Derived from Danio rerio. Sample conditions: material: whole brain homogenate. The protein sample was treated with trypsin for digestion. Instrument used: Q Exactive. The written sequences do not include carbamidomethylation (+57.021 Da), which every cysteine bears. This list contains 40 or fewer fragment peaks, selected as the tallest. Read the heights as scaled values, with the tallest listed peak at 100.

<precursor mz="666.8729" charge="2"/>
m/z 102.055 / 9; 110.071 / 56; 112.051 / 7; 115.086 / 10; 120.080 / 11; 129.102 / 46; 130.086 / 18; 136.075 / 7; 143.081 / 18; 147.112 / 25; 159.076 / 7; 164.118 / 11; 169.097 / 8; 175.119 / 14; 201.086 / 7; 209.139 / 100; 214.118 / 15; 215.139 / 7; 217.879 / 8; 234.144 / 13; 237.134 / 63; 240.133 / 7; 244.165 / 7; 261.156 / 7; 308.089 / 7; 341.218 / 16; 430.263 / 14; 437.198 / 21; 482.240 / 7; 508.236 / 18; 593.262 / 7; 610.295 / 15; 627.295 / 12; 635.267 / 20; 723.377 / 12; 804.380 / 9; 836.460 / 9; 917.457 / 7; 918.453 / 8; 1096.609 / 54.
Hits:
1. HVPGGGNVQILNK | fairly confident
Modified residues: none
Elemental formula: C58H97N19O17
Calculated monoisotopic mass: 1331.7310 Da
Bond coverage: 3 of 12
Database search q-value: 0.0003
Order not fixed by the main ion series: H1-V2, P3-L11
Fragment assignments: 110.071 Imm-H; 129.102 y1-H2O+; 130.086 y1-NH3+; 147.112 y1+; 209.139 a2+; 214.118 internal NV; 237.134 b2+; 261.156 y2+; 341.218 internal VQI; 1096.609 y11+